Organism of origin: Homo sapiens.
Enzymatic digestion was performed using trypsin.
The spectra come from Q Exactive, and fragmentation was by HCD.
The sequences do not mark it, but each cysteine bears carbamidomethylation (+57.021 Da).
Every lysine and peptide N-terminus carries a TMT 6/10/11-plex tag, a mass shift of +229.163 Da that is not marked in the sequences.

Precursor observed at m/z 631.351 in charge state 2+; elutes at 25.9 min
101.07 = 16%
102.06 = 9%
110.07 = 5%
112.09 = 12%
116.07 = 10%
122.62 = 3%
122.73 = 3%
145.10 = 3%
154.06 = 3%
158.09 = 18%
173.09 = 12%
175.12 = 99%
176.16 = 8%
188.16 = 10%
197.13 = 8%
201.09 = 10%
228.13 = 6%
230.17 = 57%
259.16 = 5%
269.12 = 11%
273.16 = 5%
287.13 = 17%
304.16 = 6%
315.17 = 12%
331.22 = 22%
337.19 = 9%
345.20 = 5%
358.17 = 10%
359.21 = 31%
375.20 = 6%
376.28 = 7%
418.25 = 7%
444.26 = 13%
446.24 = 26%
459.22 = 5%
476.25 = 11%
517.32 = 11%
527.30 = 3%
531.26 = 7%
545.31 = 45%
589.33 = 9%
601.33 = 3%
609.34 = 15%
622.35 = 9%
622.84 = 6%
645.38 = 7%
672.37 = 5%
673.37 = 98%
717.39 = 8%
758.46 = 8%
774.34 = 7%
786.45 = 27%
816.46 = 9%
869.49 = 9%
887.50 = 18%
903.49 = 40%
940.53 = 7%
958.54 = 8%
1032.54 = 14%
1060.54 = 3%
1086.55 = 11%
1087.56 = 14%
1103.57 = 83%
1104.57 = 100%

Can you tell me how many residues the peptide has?
9 residues.

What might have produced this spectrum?
ESVQITAER (99%)

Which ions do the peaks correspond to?
y1 = 175.12, y2 = 304.16, y3 = 375.20, y4 = 476.25, y5 = 589.33, y6 = 717.39, y7 = 816.46, y8 = 903.49, b1 = 359.21, b2 = 446.24, b3 = 545.31, b4 = 673.37, b5 = 786.45, b6 = 887.50, b7 = 958.54, y1-NH3 = 158.09, y2-NH3 = 287.13, y3-NH3 = 358.17, y4-NH3 = 459.22, b3-H2O = 527.30, b6-H2O = 869.49, b7-H2O = 940.53, a1 = 331.22, a2 = 418.25, a3 = 517.32, a4 = 645.38, a5 = 758.46, parent-NH3++ = 622.84, TA-CO internal = 145.10, TA internal = 173.09, AE internal = 201.09, VQ internal = 228.13, SVQ internal = 315.17, immonium Q = 101.07, immonium E = 102.06, immonium R-NH3 = 112.09, tag ion = 230.17

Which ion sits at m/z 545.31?
m/z 545.31 is b3: the first 3 residues (ESV), charge 1+.

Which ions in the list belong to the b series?
b1, b2, b3, b4, b5, b6 and b7.